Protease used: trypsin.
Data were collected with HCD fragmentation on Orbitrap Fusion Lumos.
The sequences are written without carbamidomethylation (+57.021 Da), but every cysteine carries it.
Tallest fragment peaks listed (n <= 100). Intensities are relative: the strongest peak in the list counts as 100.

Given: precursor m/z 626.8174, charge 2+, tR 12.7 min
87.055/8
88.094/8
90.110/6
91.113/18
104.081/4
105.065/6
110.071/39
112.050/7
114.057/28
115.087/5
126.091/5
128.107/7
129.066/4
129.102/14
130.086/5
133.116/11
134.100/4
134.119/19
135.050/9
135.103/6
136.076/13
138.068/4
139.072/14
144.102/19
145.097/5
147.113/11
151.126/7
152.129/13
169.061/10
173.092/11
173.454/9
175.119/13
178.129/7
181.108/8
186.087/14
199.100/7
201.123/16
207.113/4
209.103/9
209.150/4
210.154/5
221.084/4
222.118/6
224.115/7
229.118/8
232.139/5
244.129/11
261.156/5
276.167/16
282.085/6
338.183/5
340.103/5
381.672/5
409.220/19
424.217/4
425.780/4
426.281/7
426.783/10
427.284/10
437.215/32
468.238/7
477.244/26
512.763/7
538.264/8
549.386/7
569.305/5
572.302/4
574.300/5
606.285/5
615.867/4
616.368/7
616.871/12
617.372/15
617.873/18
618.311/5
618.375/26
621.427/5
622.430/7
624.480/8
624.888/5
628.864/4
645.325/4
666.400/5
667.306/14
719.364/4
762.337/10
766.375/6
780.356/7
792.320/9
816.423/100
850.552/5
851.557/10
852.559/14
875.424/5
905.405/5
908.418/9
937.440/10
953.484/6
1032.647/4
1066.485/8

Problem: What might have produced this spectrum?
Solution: DIAHPINSETR - 99%

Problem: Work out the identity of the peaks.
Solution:
* 816.423 = y7+
* 110.071 = Imm-H
* 437.215 = b4+
* 477.244 = y8++
* 409.220 = a4+
* 201.123 = a2+
* 276.167 = y2+
* 175.119 = y1+
* 229.118 = b2+
* 87.055 = Imm-N
* 512.763 = y9++
* 468.238 = y8-H2O++
* 953.484 = y8+
* 618.311 = p-NH3++
* 606.285 = y5+
* 569.305 = y10++
* 719.364 = y6+

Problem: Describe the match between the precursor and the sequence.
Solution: The m/z should be 626.8177 in theory, so the error is -0.4 ppm.

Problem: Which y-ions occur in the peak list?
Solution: y1, y2, y5, y6, y7, y8, y9 and y10.

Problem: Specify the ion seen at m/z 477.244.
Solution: The identity of the m/z 477.244 peak is y8++: the last 8 residues (HPINSETR), charge 2+.